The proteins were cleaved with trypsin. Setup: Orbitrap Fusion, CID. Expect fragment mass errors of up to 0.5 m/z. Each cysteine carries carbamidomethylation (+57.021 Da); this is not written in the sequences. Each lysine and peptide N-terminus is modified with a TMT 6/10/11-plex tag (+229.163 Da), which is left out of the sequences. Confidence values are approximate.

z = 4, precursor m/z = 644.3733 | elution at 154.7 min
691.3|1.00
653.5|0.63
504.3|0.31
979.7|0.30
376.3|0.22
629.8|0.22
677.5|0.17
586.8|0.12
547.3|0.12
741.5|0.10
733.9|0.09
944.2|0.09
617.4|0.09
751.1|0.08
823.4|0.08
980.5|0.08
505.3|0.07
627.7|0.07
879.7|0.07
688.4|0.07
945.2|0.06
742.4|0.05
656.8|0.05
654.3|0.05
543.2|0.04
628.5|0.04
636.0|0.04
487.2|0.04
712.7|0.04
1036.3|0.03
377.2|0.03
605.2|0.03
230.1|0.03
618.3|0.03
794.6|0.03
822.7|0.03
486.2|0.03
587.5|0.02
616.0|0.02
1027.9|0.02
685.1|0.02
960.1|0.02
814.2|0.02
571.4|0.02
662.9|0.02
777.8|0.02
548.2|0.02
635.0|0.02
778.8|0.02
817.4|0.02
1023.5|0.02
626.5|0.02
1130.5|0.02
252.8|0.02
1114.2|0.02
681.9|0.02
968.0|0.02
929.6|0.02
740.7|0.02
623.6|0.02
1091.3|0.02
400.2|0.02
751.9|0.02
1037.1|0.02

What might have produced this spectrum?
{"TIVHYSPNLVFSGIEAIQK": 0.99}

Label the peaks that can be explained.
ion	m/z
y1	376.3
y1+i	377.2
y2-NH3	487.2
y2	504.3
y2+i	505.3
b3	543.2
b8^2	571.4
y3	617.4
y3+i	618.3
b9^2	627.7
b10^2	677.5
y4	688.4
b11^2	751.1
b12^2	794.6
y5	817.4
y13^2 or b13^2	823.4
b14^2	879.7
b15^2	944.2
b16^2	979.7

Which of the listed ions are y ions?
y1, y2, y3, y4 and y5.